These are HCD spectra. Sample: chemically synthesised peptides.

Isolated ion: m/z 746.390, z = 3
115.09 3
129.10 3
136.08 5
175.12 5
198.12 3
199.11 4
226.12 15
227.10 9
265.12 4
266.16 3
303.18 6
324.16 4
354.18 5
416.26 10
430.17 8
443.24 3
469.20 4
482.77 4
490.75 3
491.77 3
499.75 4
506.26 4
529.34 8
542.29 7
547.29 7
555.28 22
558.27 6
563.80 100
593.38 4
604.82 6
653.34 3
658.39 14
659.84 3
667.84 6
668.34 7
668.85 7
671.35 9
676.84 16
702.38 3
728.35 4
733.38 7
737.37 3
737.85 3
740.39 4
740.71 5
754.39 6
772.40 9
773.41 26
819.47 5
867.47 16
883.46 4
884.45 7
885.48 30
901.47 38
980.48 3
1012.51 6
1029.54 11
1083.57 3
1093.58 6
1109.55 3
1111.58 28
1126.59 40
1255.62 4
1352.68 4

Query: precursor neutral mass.
2236.148 Da, i.e. (m/z − 1.00728) × 3.

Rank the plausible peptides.
- YEHKLTLPEPQQDEILQR - near certain

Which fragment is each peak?
136.08,imm. Y
175.12,y1
198.12,internal PQ-CO
199.11,internal PE-CO
226.12,internal PQ
227.10,internal PE
265.12,a2
266.16,internal HK
303.18,y2
324.16,internal PEP
354.18,internal PQQ
416.26,y3
430.17,b3
443.24,b7(2+)
469.20,internal PQQD
482.77,b8-H2O(2+)
491.77,b8(2+)
506.26,y8-H2O(2+)
529.34,y4
547.29,b9-H2O(2+)
555.28,y9-NH3(2+)
558.27,b4
563.80,y9(2+)
604.82,b10(2+)
653.34,b5-H2O
658.39,y5
659.84,b11-H2O(2+)
667.84,y11-H2O(2+)
668.34,y11-H2O(2+) iso1
668.85,b11(2+)
671.35,b5
676.84,y11(2+)
733.38,y12(2+)
740.39,p-H2O(3+)
740.71,p-NH3(3+)
754.39,b6-H2O
772.40,b6
773.41,y6
867.47,b7-H2O
883.46,y7-H2O
884.45,y7-NH3
885.48,b7
901.47,y7
1012.51,y8-NH3
1029.54,y8
1093.58,b9-H2O
1109.55,y9-NH3
1111.58,b9
1126.59,y9
1255.62,y10
1352.68,y11

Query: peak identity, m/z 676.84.
m/z 676.84 corresponds to y11(2+), i.e. the last 11 residues (PEPQQDEILQR), charge 2+.

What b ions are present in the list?
b3, b4, b5, b6, b7, b8, b9, b10 and b11.

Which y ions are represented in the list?
y1, y2, y3, y4, y5, y6, y7, y8, y9, y10, y11 and y12.